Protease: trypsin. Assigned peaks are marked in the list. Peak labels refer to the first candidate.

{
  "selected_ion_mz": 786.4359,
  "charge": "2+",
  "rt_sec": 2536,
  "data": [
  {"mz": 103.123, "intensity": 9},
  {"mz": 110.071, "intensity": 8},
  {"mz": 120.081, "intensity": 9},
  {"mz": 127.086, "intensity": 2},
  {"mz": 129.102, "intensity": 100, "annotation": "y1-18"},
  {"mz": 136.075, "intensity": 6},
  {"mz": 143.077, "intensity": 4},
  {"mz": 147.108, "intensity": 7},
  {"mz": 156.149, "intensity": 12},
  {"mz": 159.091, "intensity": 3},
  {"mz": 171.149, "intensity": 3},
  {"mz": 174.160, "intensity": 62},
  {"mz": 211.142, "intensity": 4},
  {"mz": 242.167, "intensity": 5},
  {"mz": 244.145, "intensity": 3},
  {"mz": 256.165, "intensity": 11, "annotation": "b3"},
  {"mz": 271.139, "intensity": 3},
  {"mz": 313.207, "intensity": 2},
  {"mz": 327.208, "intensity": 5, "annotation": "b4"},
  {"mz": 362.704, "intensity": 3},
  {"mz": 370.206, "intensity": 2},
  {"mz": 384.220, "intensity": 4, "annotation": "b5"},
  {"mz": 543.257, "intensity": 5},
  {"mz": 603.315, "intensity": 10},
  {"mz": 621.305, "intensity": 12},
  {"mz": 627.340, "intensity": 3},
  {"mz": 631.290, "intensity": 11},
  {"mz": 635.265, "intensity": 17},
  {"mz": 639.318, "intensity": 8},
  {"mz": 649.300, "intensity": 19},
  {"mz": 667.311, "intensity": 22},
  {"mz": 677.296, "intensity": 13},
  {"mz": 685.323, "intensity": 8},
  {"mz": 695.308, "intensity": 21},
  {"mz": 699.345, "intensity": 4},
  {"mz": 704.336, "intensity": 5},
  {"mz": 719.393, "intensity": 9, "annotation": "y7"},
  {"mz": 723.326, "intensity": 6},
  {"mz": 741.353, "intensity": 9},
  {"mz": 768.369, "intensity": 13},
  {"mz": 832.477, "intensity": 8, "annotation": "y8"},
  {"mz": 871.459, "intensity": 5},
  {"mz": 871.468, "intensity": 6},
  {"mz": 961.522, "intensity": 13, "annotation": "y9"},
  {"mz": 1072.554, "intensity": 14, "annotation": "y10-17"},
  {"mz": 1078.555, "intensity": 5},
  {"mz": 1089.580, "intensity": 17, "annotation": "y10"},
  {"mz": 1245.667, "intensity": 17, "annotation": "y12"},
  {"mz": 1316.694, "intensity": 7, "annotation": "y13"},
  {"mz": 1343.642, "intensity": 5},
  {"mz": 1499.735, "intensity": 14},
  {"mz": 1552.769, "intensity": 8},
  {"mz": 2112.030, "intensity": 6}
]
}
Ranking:
* AALAGVQEIDGSLTVK	high, 90%
Modifications: none | Calculated monoisotopic mass: 1570.8566 Da | Precursor error: +0.4 ppm | Backbone bonds with an ion: 7 of 15 | Residues whose order the peaks leave open: A1-L3, D10-K16